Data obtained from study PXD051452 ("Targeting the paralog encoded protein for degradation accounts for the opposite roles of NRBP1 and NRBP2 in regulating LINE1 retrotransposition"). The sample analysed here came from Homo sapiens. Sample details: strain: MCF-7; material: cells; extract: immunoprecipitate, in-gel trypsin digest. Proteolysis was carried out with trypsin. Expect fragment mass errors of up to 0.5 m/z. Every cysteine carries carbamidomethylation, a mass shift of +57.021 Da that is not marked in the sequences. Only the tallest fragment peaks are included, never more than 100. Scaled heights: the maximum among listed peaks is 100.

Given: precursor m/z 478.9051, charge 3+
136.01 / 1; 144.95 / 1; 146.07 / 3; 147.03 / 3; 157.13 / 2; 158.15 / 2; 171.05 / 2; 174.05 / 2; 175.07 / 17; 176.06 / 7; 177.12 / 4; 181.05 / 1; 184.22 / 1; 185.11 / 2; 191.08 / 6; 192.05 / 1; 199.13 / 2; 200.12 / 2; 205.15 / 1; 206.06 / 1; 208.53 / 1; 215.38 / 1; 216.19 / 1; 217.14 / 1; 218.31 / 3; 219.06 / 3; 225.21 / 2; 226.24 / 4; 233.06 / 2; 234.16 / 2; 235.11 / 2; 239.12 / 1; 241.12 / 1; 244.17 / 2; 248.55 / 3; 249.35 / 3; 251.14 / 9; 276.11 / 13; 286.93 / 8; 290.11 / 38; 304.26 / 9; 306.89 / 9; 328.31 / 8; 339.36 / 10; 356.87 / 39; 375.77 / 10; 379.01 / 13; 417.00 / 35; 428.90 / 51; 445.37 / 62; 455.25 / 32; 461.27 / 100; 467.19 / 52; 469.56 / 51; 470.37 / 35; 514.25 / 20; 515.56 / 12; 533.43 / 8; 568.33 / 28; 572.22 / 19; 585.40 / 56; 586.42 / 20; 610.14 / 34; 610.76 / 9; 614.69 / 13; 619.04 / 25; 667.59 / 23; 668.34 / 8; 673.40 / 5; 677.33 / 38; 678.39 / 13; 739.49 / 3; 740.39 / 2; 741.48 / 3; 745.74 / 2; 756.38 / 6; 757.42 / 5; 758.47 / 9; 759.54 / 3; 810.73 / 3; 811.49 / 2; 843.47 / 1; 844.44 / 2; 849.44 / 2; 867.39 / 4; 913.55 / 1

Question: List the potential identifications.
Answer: TPQQLW[Trp->Kynurenin]YTHEK
Match confidence: strong

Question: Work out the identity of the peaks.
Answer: 276.11 y2+, 514.25 y4+, 677.33 y5+, 339.36 y5++, 867.39 y6+, 290.11 y6+++, 619.04 y9++, 667.59 y10++, 445.37 y10+++, 199.13 b2+, 455.25 b4+, 568.33 b5+, 758.47 b6+, 461.27 b7++, 678.39 y5+ M+1, 759.54 b6+ M+1

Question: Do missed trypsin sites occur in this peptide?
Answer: No missed cleavages.

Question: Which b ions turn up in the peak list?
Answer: b2, b4, b5, b6 and b7.

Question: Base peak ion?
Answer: m/z 461.27 is identified as b7++, representing the first 7 residues (TPQQLWY), charge 2+.